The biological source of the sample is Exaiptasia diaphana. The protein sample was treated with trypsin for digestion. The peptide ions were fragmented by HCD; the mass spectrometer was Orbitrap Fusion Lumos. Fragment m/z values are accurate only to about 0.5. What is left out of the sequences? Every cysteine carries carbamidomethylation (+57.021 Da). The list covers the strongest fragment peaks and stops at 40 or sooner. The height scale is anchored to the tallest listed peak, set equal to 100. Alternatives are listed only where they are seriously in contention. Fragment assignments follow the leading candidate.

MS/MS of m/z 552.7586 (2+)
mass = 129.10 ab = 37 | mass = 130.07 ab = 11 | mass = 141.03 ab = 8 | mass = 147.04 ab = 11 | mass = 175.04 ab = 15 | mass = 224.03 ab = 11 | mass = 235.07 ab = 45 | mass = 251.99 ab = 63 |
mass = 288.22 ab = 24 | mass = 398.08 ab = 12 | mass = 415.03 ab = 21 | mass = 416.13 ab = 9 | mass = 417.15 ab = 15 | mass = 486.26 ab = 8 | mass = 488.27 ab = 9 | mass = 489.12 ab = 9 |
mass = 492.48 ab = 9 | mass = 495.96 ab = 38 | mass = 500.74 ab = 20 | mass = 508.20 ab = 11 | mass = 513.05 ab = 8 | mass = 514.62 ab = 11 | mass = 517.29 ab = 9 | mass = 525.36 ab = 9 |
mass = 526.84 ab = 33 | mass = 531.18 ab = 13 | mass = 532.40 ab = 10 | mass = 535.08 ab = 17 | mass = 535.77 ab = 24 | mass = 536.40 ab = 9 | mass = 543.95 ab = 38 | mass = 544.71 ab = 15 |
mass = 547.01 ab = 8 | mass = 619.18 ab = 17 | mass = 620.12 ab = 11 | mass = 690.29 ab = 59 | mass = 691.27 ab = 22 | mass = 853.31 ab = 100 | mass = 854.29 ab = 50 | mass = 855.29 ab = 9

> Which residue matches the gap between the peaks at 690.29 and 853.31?
A residue mass of 163.06, that of tyrosine (Y), matches the observed gap of 163.02.

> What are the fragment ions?
175.04 y1
288.22 y2
417.15 y3
619.18 y5
690.29 y6
853.31 y7
495.96 y8^2
251.99 b2
415.03 b3
486.26 b4
235.07 b2-NH3
398.08 b3-NH3
224.03 a2
543.95 prec-H2O^2
691.27 y6 isotope
854.29 y7 isotope

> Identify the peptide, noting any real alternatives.
1. NHYASDEIR (0.99)

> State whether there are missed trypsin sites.
Missed cleavages: none.